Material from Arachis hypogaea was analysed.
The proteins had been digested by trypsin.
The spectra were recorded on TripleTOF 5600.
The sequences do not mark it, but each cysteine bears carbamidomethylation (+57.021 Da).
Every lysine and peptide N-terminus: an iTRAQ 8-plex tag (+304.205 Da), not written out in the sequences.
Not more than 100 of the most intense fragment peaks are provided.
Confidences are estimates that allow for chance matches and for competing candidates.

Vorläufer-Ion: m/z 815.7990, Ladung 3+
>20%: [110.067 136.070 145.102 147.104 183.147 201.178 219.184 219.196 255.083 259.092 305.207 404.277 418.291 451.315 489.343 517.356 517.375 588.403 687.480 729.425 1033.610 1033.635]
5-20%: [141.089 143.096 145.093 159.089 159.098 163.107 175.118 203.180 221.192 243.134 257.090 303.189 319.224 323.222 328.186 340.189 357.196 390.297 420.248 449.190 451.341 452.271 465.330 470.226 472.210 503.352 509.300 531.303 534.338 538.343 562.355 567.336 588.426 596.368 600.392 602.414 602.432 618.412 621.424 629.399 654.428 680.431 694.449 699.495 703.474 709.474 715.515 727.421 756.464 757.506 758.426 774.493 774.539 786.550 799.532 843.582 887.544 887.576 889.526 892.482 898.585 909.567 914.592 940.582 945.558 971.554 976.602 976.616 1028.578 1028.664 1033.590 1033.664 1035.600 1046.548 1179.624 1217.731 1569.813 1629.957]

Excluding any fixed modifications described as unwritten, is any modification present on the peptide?
Modifications to report: none.

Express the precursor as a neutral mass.
Using (m/z − 1.00728) × 3, the mass is 2444.375 Da.

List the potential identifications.
LAVVSMAGLAAEGLEYDK
Confidence: 99%
Could also be: -

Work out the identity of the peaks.
y1 +K 451.315, y3 +YD 729.425, y5 +LE 971.554, y6 +G 1028.578, b1 +L 418.291, b2 +A 489.343, b3 +V 588.403, b4 +V 687.480, b5 +S 774.493, b7 +MA 976.602, b8 +G 1033.610, b10 +LA 1217.731, b6-H2O 887.544, a1 390.297

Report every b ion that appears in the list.
b1, b2, b3, b4, b5, b7, b8 and b10.

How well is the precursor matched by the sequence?
Using the theoretical m/z of 815.7888, one obtains an error of +12.5 ppm.

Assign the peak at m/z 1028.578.
The peak at m/z 1028.578 is the ion y6, which here means the last 6 residues (GLEYDK), charge 1+.

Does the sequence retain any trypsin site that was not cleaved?
None were missed.